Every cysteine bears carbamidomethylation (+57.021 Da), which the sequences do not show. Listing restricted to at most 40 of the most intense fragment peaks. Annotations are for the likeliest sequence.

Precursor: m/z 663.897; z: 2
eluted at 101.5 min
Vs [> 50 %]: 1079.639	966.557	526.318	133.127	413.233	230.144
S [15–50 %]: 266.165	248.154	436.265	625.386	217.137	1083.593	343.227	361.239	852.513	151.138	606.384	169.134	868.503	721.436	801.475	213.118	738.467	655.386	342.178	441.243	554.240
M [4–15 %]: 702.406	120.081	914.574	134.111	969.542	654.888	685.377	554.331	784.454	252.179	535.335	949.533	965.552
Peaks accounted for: 151.138 = y1, 266.165 = y2, 413.233 = y3, 526.318 = y4, 625.386 = y5, 738.467 = y6, 852.513 = y7, 966.557 = y8, 1079.639 = y9, 606.384 = y10(2+), 248.154 = b2, 361.239 = b3, 702.406 = b6, 801.475 = b7, 133.127 = y1-H2O, 134.111 = y1-NH3, 721.436 = y6-NH3, 949.533 = y8-NH3, 230.144 = b2-H2O, 343.227 = b3-H2O, 685.377 = b6-NH3, 784.454 = b7-NH3, 654.888 = prec-H2O(2+), 655.386 = prec-NH3(2+), 342.178 = int LNN, 441.243 = int NNLV, 120.081 = Imm-F
Proposed peptides:
1. DK(+4)LNNLVLFDK(+4) (0.99)
Matched intensity: 78%
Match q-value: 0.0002
Protein: Small ribosomal subunit protein eS25 (RPS25, P62851)
Residues: 42-52
Observed mass: 1325.779 Da
Stretches of unproven order: none

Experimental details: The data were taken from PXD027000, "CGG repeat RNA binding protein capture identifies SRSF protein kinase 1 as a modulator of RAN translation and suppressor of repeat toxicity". Species: Homo sapiens. The sample: strain: HEK293T; material: cells; extract: FLAG pull-down of PP7-tagged RNA. Digestion enzyme: trypsin. How were the spectra acquired? On Orbitrap Fusion, using HCD.